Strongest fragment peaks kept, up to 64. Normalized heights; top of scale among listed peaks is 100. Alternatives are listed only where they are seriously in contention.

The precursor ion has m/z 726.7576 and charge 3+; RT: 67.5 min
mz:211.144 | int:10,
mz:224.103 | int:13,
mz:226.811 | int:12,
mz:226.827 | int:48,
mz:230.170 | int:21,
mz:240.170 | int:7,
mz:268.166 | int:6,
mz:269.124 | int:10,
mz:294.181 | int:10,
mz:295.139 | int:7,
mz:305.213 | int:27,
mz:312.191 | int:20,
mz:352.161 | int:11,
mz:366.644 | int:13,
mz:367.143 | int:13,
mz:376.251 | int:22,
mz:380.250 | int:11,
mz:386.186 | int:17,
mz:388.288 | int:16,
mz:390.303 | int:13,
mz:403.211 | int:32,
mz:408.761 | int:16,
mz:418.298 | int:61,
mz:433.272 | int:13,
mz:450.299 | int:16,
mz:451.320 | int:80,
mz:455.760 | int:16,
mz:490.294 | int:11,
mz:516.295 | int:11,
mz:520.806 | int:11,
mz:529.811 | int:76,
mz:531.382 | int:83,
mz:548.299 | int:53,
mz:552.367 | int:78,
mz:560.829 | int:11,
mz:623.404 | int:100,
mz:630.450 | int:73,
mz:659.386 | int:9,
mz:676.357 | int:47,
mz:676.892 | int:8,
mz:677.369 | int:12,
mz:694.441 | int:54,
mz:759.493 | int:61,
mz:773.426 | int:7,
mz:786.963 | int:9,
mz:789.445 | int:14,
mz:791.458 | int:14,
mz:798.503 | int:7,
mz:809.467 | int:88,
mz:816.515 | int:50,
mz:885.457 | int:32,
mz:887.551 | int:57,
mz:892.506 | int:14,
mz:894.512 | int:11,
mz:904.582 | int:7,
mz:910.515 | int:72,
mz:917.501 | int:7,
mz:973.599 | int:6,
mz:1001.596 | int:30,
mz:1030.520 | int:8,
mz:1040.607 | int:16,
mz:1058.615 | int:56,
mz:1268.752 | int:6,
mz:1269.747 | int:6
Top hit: (tmtpro)-IIVEGANGPITN(deam)AATK(tmtpro) [confident]
Molecular formula: C84[13C]14H166N20[15N]4O30
Monoisotopic mass: 2177.2553 Da
Mass error: -2.0 ppm
Explained intensity: 64%
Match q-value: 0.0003
Taxon: Bdellovibrio bacteriovorus
Precursor neutral mass: 2177.251 Da
Stretches of unproven order: P9-I10
Explained peaks: 451.320 y1, 552.367 y2, 623.404 y3, 694.441 y4, 809.467 y5, 910.515 y6, 455.760 y6²⁺, 560.829 y8²⁺, 418.298 b1, 531.382 b2, 630.450 b3, 759.493 b4, 816.515 b5, 887.551 b6, 1001.596 b7, 1058.615 b8, 1268.752 b10, 791.458 y5-H2O, 892.506 y6-H2O, 798.503 b5-H2O, 1040.607 b8-H2O, 390.303 a1, 973.599 a7, 211.144 int(PI), 268.166 int(GPI), 269.124 int(NGP), 294.181 int(PIT-H2O), 312.191 int(PIT), 305.213 whole tag, 1269.747 b10 isotope

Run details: Cleavage enzyme: trypsin. Acquisition instrument: Orbitrap Fusion Lumos.